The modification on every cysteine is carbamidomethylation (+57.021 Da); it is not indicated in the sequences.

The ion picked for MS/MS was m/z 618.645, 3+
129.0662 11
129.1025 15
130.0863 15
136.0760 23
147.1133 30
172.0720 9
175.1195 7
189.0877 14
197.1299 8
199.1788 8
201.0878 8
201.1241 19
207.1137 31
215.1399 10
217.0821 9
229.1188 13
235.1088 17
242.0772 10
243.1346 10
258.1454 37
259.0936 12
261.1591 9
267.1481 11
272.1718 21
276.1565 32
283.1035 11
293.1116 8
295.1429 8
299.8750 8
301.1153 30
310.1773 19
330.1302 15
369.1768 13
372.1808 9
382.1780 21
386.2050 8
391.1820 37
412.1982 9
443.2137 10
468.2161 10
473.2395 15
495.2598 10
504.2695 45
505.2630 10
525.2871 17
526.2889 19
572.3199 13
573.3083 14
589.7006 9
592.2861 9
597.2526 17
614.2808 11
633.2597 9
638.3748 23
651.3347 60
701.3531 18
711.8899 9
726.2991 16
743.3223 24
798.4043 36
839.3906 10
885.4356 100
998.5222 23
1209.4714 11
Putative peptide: NGELAEELLSFFLDEK
Confidence: very strong, 99%
Bonds covered: 12 of 15 | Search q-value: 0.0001 | Precursor neutral mass: 1852.913 Da | Order taken from the database: N1-G2, L4-E6
Interpreted peaks:
129.0662 11 ?
129.1025 15 y1-H2O
130.0863 15 y1-NH3
136.0760 23 ?
147.1133 30 y1
172.0720 9 b2
175.1195 7 ?
189.0877 14 ?
197.1299 8 ?
199.1788 8 ?
201.0878 8 int(AE)
201.1241 19 int(LS)
207.1137 31 int(SF-CO)
215.1399 10 int(EL-CO)
217.0821 9 ?
229.1188 13 int(LD)
235.1088 17 int(SF)
242.0772 10 ?
243.1346 10 int(EL)
258.1454 37 y2-H2O
259.0936 12 int(EE)
261.1591 9 int(FL)
267.1481 11 int(FF-CO)
272.1718 21 ?
276.1565 32 y2
283.1035 11 b3-H2O
293.1116 8 ?
295.1429 8 int(FF)
299.8750 8 ?
301.1153 30 b3
310.1773 19 ?
330.1302 15 int(AEE)
369.1768 13 ?
372.1808 9 ?
382.1780 21 int(SFF)
386.2050 8 ?
391.1820 37 y3
412.1982 9 ?
443.2137 10 int(ELAE)
468.2161 10 ?
473.2395 15 ?
495.2598 10 int(LSFF)
504.2695 45 y4
505.2630 10 ?
525.2871 17 ?
526.2889 19 ?
572.3199 13 ?
573.3083 14 ?
589.7006 9 ?
592.2861 9 ?
597.2526 17 b6-NH3
614.2808 11 b6
633.2597 9 ?
638.3748 23 ?
651.3347 60 y5
701.3531 18 ?
711.8899 9 ?
726.2991 16 b7-NH3
743.3223 24 b7
798.4043 36 y6
839.3906 10 ?
885.4356 100 y7
998.5222 23 y8
1209.4714 11 ?

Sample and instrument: Proteins were digested with trypsin. Fragmentation | HCD.